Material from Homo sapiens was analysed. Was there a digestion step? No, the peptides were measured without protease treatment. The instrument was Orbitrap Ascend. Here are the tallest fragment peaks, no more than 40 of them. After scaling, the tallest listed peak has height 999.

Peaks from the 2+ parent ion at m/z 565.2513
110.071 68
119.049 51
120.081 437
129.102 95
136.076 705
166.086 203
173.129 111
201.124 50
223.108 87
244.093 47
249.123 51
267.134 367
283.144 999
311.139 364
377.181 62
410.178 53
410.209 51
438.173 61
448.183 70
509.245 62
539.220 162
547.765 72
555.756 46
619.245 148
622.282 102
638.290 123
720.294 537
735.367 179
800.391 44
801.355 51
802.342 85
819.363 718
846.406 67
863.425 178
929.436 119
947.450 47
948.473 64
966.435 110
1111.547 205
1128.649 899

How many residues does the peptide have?
9 residues.

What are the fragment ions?
| m/z | ion |
|---|---|
| 448.183 | y3 +HEY |
| 619.245 | y5 +GN |
| 720.294 | y6 +T |
| 410.178 | y7^2 +V |
| 966.435 | y8 +F |
| 311.139 | b2 +YF |
| 410.209 | b3 +V |
| 819.363 | b7 |
| 801.355 | b7-18 |
| 802.342 | b7-17 |
| 283.144 | a2 |
| 173.129 | internal-VT-28 |
| 201.124 | internal-VT |
| 438.173 | internal-GNHE |
| 110.071 | immonium H |
| 120.081 | immonium F |
| 136.076 | immonium Y |

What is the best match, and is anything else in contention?
1. YFVTGNHEY | 0.99

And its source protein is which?
Transmembrane protein with metallophosphoesterase domain (TMPPE, Q6ZT21), residues 272 to 280.

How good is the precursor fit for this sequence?
The calculated m/z equals 565.2511; accordingly, the error equals +0.4 ppm.

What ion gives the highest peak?
The ion observed at m/z 283.144 is a2. It represents the first 2 residues (YF), charge 1+, minus CO.

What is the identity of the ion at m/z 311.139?
That's b2 at m/z 311.139, in other words the first 2 residues (YF), charge 1+.